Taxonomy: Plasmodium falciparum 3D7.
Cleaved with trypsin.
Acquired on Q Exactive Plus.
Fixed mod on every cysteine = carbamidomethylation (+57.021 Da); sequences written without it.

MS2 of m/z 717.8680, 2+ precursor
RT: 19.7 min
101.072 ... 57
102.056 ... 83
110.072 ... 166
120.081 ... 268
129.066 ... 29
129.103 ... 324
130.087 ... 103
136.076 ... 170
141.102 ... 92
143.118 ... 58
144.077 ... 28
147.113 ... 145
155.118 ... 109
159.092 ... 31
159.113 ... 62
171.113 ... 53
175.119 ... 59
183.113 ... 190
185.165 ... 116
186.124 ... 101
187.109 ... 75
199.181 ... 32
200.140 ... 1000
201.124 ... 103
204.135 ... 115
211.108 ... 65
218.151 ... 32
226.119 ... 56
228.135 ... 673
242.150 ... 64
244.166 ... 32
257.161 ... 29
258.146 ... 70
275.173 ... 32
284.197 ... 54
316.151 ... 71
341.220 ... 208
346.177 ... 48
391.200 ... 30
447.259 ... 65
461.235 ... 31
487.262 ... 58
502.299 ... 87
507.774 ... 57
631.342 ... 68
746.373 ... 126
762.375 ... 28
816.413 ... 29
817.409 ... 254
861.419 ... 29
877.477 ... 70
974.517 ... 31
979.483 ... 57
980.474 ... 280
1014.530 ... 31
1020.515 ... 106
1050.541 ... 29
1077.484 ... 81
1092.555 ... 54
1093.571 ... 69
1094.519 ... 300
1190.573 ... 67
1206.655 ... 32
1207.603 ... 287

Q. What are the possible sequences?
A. {"NILNYADENIQK": 0.99}

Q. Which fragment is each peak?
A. imm Q at 101.072, imm E at 102.056, y1-H2O+ at 129.103, y1-NH3+ at 130.087, imm Y at 136.076, y1+ at 147.113, a2+ at 200.140, b2-NH3+ at 211.108, b2+ at 228.135, int. IQ at 242.150, y2-H2O+ at 257.161, y2-NH3+ at 258.146, y2+ at 275.173, b3+ at 341.220, int. LNY at 391.200, y4+ at 502.299, y5+ at 631.342, y6+ at 746.373, y7+ at 817.409, y8+ at 980.474, y9-NH3+ at 1077.484, y9+ at 1094.519, y10-NH3+ at 1190.573, y10+ at 1207.603

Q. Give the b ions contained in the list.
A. b2 and b3.

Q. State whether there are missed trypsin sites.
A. Missed sites: 0.